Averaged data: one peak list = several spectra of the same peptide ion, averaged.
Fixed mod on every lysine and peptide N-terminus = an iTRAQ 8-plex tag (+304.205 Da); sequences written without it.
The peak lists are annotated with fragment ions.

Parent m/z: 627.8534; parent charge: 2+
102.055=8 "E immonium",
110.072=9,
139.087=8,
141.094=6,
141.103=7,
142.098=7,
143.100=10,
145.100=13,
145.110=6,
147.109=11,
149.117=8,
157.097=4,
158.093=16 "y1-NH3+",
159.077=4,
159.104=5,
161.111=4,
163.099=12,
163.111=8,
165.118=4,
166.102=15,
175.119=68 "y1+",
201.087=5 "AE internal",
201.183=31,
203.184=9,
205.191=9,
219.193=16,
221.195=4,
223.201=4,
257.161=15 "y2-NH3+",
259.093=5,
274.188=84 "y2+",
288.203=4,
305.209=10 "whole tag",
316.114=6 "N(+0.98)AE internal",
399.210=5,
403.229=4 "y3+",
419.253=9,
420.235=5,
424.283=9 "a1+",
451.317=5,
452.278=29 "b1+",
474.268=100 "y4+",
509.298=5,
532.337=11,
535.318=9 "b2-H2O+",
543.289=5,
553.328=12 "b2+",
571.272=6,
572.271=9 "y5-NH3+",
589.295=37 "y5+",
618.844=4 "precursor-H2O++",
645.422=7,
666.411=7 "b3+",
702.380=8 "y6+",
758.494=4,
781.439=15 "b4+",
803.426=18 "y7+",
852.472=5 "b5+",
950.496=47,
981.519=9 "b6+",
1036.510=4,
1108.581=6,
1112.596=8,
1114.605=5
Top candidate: FTIN(+0.98)AEVR (prob. 99%)
Modifications: deamidation on N4
Molecular formula: C49[13C]7H91N14[15N]O17
Calculated mass: 1253.6923 Da
Intensity explained: 58%
From protein: Large ribosomal subunit protein bL25 (rplY, P68919)
Protein's organism: Escherichia coli
Order not shown by the fragments: none

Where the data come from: The origin of the sample is Escherichia coli. Fragmentation method: HCD.